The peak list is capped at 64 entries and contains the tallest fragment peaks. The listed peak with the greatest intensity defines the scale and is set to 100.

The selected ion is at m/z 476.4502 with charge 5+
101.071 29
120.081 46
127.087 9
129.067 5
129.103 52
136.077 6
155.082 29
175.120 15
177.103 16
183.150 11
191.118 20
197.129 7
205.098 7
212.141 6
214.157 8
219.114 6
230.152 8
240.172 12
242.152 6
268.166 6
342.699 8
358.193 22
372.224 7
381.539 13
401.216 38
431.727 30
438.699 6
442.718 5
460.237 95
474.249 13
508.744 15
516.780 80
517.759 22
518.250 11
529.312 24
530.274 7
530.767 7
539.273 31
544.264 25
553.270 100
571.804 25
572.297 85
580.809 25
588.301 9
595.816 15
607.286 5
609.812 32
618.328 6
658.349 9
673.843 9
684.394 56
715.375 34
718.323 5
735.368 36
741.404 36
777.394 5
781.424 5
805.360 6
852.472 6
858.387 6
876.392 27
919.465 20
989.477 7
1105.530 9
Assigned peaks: y1 (175.120); y3 (401.216); y4 (529.312); y5 (658.349); y6 (715.375); y6++ (358.193); y7++ (431.727); y8 (919.465); y8++ (460.237); y9++ (516.780); y10++ (580.809); b2 (230.152); b10 (1105.530); b10++ (553.270); b11++ (609.812); b12++ (673.843); b20+++ (735.368); y10-H2O++ (571.804); y10-NH3++ (572.297); b2-H2O (212.141); b9-H2O++ (508.744); b10-H2O++ (544.264); internal-GF-CO (177.103); internal-GF (205.098); internal-IQ-CO (214.157); internal-IQ (242.152); internal-PERDGY (718.323); immonium Q (101.071); immonium F (120.081); immonium Y (136.077)
ID: KTPERDGYSAIQLGFGEKPER
Posterior probability: 0.99
PTMs: none
Matched intensity: 64%
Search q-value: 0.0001

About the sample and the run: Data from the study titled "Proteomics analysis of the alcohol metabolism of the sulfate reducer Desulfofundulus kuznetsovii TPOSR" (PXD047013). The sample was prepared from Desulfofundulus sp. TPOSR. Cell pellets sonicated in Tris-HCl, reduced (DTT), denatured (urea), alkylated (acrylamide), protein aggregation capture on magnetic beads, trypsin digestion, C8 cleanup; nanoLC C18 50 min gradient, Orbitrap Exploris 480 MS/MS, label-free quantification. Sample conditions: strain: TPOSR (DSM 110707); genome: GCF_011393055.1; material: cells; treatment: lactate (20 mM) as electron donor; time: mid-exponential phase. Protease for the digest: trypsin. Run on Orbitrap Exploris 480, fragmented with HCD.